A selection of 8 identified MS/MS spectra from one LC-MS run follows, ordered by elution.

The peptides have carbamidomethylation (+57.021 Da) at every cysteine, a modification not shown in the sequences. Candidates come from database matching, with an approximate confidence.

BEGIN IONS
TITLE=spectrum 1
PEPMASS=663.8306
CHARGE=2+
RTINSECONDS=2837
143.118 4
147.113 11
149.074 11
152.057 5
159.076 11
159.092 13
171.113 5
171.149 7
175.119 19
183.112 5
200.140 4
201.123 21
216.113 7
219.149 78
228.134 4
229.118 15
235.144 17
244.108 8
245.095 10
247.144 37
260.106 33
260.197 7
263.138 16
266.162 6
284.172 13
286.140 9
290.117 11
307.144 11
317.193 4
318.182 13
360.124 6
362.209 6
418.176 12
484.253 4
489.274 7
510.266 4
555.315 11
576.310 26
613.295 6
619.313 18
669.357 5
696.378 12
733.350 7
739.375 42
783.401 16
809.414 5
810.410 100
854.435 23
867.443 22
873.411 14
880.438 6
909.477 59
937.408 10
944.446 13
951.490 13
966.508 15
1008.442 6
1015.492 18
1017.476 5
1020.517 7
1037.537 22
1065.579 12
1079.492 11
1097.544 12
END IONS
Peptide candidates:
1) SAMQVAYSTAAAR | 90%
Formula: C55H91N17O19S; Mass error: +5.2 ppm; Bonds covered: 9 of 12; Measured neutral mass: 1325.647 Da
Annotated peaks:
810.410 → y8
909.477 → y9
739.375 → y7
576.310 → y6
1037.537 → y10
175.119 → y1
418.176 → b4
290.117 → b3
159.076 → b2
489.274 → y5
1020.517 → y10-NH3
510.266 → y10-H2O 2+
317.193 → y3
Probably co-isolated: FVAAGM(+15.99)NPM(+15.99)DLK/2 at m/z 663.31, with y1 147.113, b2 247.144, y2 260.197, b3 318.182, y5 619.313, y6 733.350, y8 937.408, y9 1008.442, y10 1079.492

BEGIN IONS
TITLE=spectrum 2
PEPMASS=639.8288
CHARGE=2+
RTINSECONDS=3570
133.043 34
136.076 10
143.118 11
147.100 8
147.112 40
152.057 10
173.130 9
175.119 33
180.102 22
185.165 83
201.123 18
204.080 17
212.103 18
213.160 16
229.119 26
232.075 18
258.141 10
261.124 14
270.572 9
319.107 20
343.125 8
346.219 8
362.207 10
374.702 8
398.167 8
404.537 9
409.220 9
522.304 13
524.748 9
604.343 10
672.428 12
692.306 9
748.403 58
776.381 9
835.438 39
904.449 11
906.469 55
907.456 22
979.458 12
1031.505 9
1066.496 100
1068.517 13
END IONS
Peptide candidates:
1) VICASPEYLAR | 99%
Formula: C56H91N15O17S; Mass error: -0.6 ppm; Bonds covered: 6 of 10; Measured neutral mass: 1277.643 Da
Annotated peaks:
1066.496 → y9
185.165 → a2
748.403 → y6
906.469 → y8
835.438 → y7
133.043 → immonium C(cam)
175.119 → y1
319.107 → internal CAS
232.075 → internal CA
204.080 → internal CA-CO
213.160 → b2
522.304 → y4
136.076 → immonium Y
524.748 → y9-H2O 2+
409.220 → y7-H2O 2+
374.702 → y6 2+

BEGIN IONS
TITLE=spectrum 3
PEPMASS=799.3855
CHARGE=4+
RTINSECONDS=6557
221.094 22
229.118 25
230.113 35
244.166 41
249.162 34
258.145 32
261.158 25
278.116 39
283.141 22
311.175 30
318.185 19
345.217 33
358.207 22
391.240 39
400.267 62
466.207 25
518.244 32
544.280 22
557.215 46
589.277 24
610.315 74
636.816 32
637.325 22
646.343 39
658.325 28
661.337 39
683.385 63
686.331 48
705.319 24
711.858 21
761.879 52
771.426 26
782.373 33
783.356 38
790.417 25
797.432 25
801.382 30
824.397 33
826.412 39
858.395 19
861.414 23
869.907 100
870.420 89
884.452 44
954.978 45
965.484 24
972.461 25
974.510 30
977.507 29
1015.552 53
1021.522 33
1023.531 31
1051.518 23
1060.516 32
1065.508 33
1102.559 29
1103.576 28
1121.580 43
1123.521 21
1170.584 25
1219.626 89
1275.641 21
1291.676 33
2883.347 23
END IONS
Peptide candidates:
1) TQFGLNYLEGYGLSETMAPTHSNPADRPK | 99%
Formula: C140H212N38O46S; Mass error: -0.3 ppm; Bonds covered: 14 of 28; Measured neutral mass: 3193.513 Da
Annotated peaks:
869.907 → y16 2+
1219.626 → y11
610.315 → y11 2+
683.385 → y6
400.267 → y3
761.879 → y14 2+
954.978 → y18 2+
884.452 → y8
244.166 → y2
278.116 → internal GYG
826.412 → y15 2+
661.337 → b6
230.113 → b2
824.397 → b7
1021.522 → y9
258.145 → internal GLS
636.816 → y12-H2O 2+
797.432 → y7
861.414 → y16-NH3 2+
637.325 → y12-NH3 2+
283.141 → internal NPA
318.185 → internal FGL

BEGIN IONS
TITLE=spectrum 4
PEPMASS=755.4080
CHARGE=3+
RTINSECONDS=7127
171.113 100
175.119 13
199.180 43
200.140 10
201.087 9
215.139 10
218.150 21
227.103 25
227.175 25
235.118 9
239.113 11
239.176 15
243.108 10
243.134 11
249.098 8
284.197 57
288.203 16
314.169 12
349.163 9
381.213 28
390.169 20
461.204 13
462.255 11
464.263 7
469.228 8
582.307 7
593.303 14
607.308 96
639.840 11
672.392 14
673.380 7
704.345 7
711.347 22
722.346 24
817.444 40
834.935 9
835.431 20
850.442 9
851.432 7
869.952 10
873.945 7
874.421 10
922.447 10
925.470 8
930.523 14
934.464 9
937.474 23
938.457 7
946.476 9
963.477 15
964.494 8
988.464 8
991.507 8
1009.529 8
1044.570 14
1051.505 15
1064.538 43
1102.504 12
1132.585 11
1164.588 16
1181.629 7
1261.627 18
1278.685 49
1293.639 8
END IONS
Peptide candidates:
1) AVLLEAFNQPHNLPIPEYAK | 99%
Formula: C106H162N26O29; Mass error: +0.9 ppm; Bonds covered: 12 of 19; Measured neutral mass: 2263.202 Da
Annotated peaks:
171.113 → b2
607.308 → y5
284.197 → b3
1278.685 → y11
199.180 → internal LL-CO
817.444 → y7
381.213 → y3
227.103 → internal PE
227.175 → internal LL
218.150 → y2
1044.570 → y9
930.523 → y8
461.204 → internal PEYA
314.169 → internal LEA
639.840 → y11 2+
243.134 → internal LE
200.140 → y2-H2O
243.108 → internal NQ
869.952 → y15 2+
215.139 → internal LE-CO
201.087 → internal EA
235.118 → internal PH
934.464 → y16 2+
349.163 → internal PHN
925.470 → y16-H2O 2+
582.307 → y10-H2O 2+
1181.629 → y10

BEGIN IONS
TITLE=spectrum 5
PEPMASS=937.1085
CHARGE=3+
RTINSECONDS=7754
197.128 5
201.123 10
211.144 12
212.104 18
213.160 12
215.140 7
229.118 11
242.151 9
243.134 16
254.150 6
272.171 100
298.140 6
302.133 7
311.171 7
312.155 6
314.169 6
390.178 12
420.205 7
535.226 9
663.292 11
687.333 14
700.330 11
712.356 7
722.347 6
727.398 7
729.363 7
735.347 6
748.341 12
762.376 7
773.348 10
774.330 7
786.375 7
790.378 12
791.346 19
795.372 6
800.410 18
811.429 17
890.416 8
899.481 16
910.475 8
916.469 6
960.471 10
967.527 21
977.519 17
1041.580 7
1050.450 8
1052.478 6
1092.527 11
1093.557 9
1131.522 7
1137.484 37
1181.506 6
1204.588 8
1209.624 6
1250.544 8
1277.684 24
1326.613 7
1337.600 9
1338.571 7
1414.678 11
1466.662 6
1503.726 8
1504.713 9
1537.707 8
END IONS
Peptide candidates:
1) VIADEGDIFVAGGVESISCVQQDMNR | 90%
Formula: C117H189N33O43S2; Mass error: -0.8 ppm; Bonds covered: 11 of 25; Measured neutral mass: 2808.304 Da
Annotated peaks:
1137.484 → y9
791.346 → y6
213.160 → b2
663.292 → y5
773.348 → y6-H2O
960.471 → b9
1337.600 → y11
535.226 → y4
890.416 → y7
1050.450 → y8
420.205 → y3
774.330 → y6-NH3
1466.662 → y12

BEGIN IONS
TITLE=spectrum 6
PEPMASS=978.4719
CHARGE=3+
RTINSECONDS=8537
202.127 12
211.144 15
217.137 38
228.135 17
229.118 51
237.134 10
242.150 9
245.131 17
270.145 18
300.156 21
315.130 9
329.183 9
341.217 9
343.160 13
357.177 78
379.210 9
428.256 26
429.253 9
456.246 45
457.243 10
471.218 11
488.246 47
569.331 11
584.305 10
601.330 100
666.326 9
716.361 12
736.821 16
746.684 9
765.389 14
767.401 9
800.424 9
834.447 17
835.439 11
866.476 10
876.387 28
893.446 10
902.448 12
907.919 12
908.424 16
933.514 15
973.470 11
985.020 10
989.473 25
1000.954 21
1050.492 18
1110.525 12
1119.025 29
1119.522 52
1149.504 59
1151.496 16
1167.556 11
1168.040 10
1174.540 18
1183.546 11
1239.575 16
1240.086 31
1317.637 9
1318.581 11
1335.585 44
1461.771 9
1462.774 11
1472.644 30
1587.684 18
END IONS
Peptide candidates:
1) DIAGVLQHVADKVDHWCLCDLPTDR | 99%
Formula: C126H197N37O40S2; Mass error: -0.7 ppm; Bonds covered: 18 of 24; Measured neutral mass: 2932.394 Da
Annotated peaks:
601.330 → y5
357.177 → b4
1149.504 → y9
1119.522 → y18 2+ 13C
229.118 → b2
488.246 → y4
456.246 → b5
1335.585 → y10
1240.086 → y20 2+ 13C
1472.644 → y11
1119.025 → y18 2+
876.387 → y7
989.473 → y8
1000.954 → y16 2+
300.156 → b3
1050.492 → y17 2+
1174.540 → y19-NH3 2+
1587.684 → y12
228.135 → internal AGV
834.447 → b8
1239.575 → y20 2+
736.821 → y11 2+
908.424 → y14 2+ 13C
933.514 → b9
211.144 → internal LP
907.919 → y14 2+
716.361 → y6
471.218 → y4-NH3
1462.774 → b14 13C
569.331 → b6
584.305 → y5-NH3
237.134 → internal HV
341.217 → internal VLQ
379.210 → internal LQH
1317.637 → y22 2+
329.183 → a4
1461.771 → b14
242.150 → internal LQ

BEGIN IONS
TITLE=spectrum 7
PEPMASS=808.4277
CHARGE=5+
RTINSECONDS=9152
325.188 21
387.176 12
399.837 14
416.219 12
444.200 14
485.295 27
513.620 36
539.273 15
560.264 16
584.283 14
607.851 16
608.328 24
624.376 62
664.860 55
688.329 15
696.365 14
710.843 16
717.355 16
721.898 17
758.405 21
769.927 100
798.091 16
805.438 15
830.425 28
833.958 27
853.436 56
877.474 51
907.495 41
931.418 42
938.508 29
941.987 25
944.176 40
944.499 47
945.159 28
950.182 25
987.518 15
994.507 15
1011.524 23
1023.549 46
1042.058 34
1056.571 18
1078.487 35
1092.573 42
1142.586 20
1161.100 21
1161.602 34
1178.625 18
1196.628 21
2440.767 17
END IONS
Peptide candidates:
1) SKNTEQQDFIQTLLAHTSLESGAPINLVMIGTDGRPR | 90%
Formula: C173H285N51O58S; Mass error: +9.4 ppm; Bonds covered: 17 of 36; Measured neutral mass: 4037.102 Da
Annotated peaks:
769.927 → y14 2+
664.860 → y12 2+
877.474 → y17 2+
1092.573 → y21 2+
931.418 → b8
513.620 → y14 3+
1078.487 → b9
1042.058 → y20 2+
1161.602 → y22 2+ 13C
485.295 → y4
833.958 → y16 2+
941.987 → y18 2+
1196.628 → y23 2+
758.405 → y7
325.188 → internal PIN
1161.100 → y22 2+
710.843 → b12 2+
798.091 → y23 3+
560.264 → b5
688.329 → b6
987.518 → y28 3+
805.438 → y15 2+

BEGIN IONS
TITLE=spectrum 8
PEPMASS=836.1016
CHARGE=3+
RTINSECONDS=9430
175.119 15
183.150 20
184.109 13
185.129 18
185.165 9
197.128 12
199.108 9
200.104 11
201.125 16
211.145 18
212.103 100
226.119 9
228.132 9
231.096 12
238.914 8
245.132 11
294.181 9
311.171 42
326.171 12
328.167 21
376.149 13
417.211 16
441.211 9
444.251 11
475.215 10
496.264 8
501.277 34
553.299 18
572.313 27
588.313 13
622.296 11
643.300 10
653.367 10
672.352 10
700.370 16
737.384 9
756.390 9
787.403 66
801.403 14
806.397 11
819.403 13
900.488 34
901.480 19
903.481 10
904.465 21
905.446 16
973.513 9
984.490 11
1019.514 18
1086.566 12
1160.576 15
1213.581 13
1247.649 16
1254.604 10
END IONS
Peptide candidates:
1) AILSYIEEAFDGPSLISQAGPTAR | 90%
Formula: C112H176N28O37; Mass error: +3.1 ppm; Bonds covered: 8 of 23; Measured neutral mass: 2505.283 Da
Annotated peaks:
787.403 → y8
501.277 → y5
900.488 → y9
572.313 → y6
185.129 → b2
700.370 → y7
175.119 → y1
444.251 → y4
226.119 → internal AGP

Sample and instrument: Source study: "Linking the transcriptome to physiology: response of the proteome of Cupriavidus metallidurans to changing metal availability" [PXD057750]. Species: Cupriavidus metallidurans CH34. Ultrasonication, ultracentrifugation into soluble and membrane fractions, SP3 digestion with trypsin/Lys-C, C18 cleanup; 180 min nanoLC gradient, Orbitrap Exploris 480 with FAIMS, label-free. Recorded for this sample: medium: Tris-buffered mineral salt medium with sodium gluconate. Protein cleavage by trypsin. Spectra were acquired by HCD fragmentation; the instrument was Orbitrap Exploris 480.